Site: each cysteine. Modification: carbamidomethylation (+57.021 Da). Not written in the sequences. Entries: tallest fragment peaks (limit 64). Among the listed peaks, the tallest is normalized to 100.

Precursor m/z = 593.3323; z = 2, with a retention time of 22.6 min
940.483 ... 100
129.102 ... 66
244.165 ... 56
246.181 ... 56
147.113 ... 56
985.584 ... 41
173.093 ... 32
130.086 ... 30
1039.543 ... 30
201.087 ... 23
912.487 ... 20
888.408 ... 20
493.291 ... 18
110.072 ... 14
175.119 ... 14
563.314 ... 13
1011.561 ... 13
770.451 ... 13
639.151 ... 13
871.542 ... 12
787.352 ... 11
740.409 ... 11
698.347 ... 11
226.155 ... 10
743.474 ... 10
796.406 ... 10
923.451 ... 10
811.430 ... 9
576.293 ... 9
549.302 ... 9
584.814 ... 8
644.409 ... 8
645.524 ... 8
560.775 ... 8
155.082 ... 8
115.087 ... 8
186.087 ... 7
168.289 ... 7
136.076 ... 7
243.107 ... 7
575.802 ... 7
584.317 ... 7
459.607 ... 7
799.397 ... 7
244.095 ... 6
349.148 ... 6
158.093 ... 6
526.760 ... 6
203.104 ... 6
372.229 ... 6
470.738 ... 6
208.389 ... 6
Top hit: AENQVRLEVK
Confidence: 0.99
Modifications: none; Chemical formula: C50H88N16O17; Calculated mass: 1184.6513 Da; Mass error: -1.1 ppm; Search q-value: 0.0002; Precursor neutral mass: 1184.650 Da; Order taken from the database: A1-E2
Assignments: 940.483 b8, 129.102 y1-18, 246.181 y2, 147.113 y1, 985.584 y8, 173.093 a2, 130.086 y1-17, 1039.543 b9, 201.087 b2, 912.487 a8, 493.291 y8^2, 1011.561 a9, 871.542 y7, 698.347 b6, 743.474 y6, 923.451 b8-17, 811.430 b7, 549.302 y9-17^2, 584.814 parent-17^2, 644.409 y5, 243.107 internal NQ, 584.317 parent-18^2, 244.095 internal EN, 470.738 b8^2

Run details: Species in the dataset: Homo sapiens and Mus musculus. Sample conditions: strain: C57BL/6; material: cerebellum; genotype: Sacs knockout; extract: whole tissue lysate (8 M urea); method: Orbitrap Exploris 480. Cleaved with trypsin. The technique used to fragment the peptides was HCD.